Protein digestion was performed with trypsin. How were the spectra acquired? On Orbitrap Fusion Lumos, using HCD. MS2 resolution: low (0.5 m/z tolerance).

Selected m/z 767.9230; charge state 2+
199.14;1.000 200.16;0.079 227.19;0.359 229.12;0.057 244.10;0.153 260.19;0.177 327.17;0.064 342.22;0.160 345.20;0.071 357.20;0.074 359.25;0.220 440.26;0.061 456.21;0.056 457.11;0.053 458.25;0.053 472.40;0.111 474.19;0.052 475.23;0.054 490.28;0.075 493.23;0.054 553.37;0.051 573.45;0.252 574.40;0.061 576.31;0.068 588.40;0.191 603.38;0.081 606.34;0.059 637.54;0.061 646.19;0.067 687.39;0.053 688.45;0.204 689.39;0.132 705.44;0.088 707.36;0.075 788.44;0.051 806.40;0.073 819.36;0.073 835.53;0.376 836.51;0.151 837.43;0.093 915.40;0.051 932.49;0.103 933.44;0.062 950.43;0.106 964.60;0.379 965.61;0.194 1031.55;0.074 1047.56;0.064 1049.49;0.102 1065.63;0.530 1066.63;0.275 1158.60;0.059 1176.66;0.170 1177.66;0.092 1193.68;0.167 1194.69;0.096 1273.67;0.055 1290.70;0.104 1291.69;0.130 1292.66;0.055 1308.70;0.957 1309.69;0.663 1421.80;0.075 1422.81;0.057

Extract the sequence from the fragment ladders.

The precursor is at m/z 767.9230, its charge is 2+, and its neutral mass is 1533.831 Da.

The y ions, taken from the C-terminus, build up from water plus a proton (19.018):
y2 260.19: +241.17 = perhaps K/Q + L/I (order unknown)
y3 359.25: +99.06 = V
y4 472.40: +113.15 = L/I
y5 573.45: +101.05 = T
y6 688.45: +115.00 = D
y7 835.53: +147.08 = F
y8 964.60: +129.07 = E
y9 1065.63: +101.03 = T
y10 1193.68: +128.05 = K/Q
y11 1308.70: +115.02 = D
y12 1421.80: +113.10 = L/I
End of the y ladder to MH+: 113.04 = L/I

b ions read from the N-terminal end; the starting point is a proton (1.007):
b2 227.19: +226.18 = perhaps E + P, or L/I + L/I (order unknown)
b3 342.22: +115.03 = D
b? 1176.66: +834.44 = a stretch of undetermined residues
Remaining mass between the last b ion and MH+ - H2O: 340.17 = a stretch of undetermined residues

Together the steps give LLD(K/Q)TEFDTLV[241.17], with each open stretch written as its mass. L is written for L/I.

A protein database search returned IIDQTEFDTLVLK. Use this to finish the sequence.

- LK: calculated 241.179, observed 241.17
Total: 1533.829 Da calculated, 1533.831 Da from the precursor.

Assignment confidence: almost certain, 99%
Ion assignments: a2 = 199.14, b2 = 227.19, y2 = 260.19, b3 = 342.22, y3 = 359.25, y4 = 472.40, b5-H2O = 553.37, y5 = 573.45, y5 iso1 = 574.40, y10-H2O^2+ = 588.40, y6 = 688.45, a7 = 819.36, y7 = 835.53, y7 iso1 = 836.51, y8 = 964.60, y8 iso1 = 965.61, y9-H2O = 1047.56, y9 = 1065.63, y9 iso1 = 1066.63, b10-H2O = 1158.60, b10 = 1176.66, b10 iso1 = 1177.66, y10 = 1193.68, y10 iso1 = 1194.69, y11-H2O = 1290.70, y11-NH3 = 1291.69, y11-NH3 iso1 = 1292.66, y11 = 1308.70, y11 iso1 = 1309.69, y12 = 1421.80, y12 iso1 = 1422.81